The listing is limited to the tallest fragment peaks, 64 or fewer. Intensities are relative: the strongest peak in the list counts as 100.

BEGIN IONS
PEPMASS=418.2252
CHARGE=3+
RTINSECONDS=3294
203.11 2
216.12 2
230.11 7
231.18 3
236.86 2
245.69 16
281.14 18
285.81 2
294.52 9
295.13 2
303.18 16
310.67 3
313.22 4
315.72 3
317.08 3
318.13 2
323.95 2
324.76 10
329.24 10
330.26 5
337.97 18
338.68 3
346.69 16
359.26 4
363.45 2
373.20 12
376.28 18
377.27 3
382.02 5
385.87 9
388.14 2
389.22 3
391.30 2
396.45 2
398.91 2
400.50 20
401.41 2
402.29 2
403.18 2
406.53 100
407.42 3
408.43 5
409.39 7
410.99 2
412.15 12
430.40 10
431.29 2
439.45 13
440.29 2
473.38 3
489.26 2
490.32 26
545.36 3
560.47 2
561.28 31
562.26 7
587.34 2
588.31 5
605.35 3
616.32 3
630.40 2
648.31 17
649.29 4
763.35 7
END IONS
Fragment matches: y1 +K[+229.1629] at 376.28, y2 +N at 490.32, y3 +D at 605.35, y3++ at 303.18, y4++ +S at 346.69, b3 +[+229.1629]-EMA at 561.28, b5 +SD at 763.35, y1-NH3 at 359.26, y3-H2O at 587.34
Possible sequences:
* [+229.1629]-EMASDNK[+229.1629]	firm, 99%
Modifications: a TMT 6/10/11-plex tag on the N-terminus and a TMT 6/10/11-plex tag on K7 | Mass error: +0.2 ppm | Backbone bonds with an ion: 4 of 6 | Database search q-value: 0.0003

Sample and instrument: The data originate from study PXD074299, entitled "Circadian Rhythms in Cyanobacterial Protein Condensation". In terms of species, the sample is from Synechococcus elongatus PCC 7942 = FACHB-805. Recorded for this sample: strain: PCC 7942; time: dawn; extract: insoluble pellet fraction. Protein digestion was performed with trypsin. The spectra come from Orbitrap Fusion Lumos, and fragmentation was by CID.